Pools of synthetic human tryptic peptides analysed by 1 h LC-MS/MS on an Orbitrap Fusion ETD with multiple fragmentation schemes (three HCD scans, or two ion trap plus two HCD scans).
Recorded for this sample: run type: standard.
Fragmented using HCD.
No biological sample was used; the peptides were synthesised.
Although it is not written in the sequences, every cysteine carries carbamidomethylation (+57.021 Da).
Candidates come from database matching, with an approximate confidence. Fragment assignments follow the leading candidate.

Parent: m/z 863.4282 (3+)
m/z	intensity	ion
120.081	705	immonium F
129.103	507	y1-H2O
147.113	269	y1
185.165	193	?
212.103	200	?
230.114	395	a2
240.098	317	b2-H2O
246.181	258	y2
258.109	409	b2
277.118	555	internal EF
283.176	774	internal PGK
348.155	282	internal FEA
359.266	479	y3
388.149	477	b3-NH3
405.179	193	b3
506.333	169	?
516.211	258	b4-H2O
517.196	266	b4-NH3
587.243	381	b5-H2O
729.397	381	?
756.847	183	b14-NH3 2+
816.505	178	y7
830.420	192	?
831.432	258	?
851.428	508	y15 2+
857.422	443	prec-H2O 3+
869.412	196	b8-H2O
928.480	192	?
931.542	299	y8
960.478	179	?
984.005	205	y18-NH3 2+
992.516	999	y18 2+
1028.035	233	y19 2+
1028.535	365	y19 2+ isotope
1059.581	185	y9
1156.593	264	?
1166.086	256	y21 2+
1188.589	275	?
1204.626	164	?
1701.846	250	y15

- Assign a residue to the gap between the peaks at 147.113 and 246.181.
  A gap of 99.068 fits valine (V), residue mass 99.068.

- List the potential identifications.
  1. QEFEAPGKPQDSSQQDACLILVK (99%)

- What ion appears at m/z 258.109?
  m/z 258.109 = b2; the first 2 residues (QE), charge 1+.